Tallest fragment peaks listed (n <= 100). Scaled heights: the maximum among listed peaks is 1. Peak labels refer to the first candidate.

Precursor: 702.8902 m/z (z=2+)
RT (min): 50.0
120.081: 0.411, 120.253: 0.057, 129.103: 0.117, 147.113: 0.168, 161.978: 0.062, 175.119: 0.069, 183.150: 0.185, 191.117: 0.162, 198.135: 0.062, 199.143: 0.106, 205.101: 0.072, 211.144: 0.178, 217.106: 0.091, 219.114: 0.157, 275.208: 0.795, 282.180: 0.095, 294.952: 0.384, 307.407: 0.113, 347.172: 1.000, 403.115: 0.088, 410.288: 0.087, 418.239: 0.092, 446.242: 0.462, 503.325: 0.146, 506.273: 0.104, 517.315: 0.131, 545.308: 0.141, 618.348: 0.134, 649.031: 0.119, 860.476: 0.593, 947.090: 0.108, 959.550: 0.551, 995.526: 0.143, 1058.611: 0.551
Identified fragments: 120.081 [immonium F], 129.103 [y1-H2O+], 147.113 [y1+], 191.117 [a2+], 199.143 [internal VV], 219.114 [b2+], 275.208 [y2+], 347.172 [b3+], 446.242 [b4+], 503.325 [y4+], 517.315 [a5+], 545.308 [b5+], 618.348 [y5+], 860.476 [y7+], 959.550 [y8+], 1058.611 [y9+]
Interpretation: FAQVVLQ(+0.98)DLDKK
Probability correct: 0.99
Elemental formula: C64H105N15O20
Mass error: -0.1 ppm
Intensity explained: 73%
Taxon: Homo sapiens
Measured neutral mass: 1403.766 Da
Residues whose order the peaks leave open: F1-A2, L6-Q7, L9-D10

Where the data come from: Species of origin: Homo sapiens. Enzyme used for proteolysis: trypsin. For these spectra the fragmentation method was HCD.